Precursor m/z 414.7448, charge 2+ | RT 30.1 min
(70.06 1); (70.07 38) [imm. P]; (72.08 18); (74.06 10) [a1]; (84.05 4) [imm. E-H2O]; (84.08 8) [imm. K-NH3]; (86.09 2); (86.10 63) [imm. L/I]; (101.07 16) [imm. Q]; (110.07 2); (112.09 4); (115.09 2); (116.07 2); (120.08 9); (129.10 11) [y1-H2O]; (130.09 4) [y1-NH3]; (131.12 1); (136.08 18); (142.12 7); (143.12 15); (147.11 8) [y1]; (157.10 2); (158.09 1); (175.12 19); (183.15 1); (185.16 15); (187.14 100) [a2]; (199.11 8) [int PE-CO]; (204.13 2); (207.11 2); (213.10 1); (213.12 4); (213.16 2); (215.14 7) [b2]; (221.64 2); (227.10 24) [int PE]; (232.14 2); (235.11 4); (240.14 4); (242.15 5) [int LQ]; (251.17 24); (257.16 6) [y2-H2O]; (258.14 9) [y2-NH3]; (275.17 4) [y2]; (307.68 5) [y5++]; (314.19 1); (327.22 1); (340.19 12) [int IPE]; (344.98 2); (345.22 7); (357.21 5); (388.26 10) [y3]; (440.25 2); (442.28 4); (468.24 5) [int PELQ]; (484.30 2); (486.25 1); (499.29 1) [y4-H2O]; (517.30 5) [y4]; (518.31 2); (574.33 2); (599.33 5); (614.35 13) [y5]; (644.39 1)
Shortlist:
* TIPELQK [0.98]
PTMs: none
Molecular formula: C37H65N9O12
Monoisotopic mass: 827.4753 Da
Error: -0.3 ppm
Bonds covered: 5 of 6
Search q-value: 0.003
Protein match: Inosine-5'-monophosphate dehydrogenase (guaB, A0A1I7NJT1)
Order taken from the database: T1-I2

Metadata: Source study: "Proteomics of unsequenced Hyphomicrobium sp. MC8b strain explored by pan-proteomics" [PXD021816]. The biological source of the sample is Hyphomicrobium sp. MC8b. Conditions of this sample: strain: MC8b; material: cells; medium: mineral minimal medium; time: exponential phase; genome: PRJEB40967. Proteolysis was carried out with trypsin. Instrument: Q Exactive HF.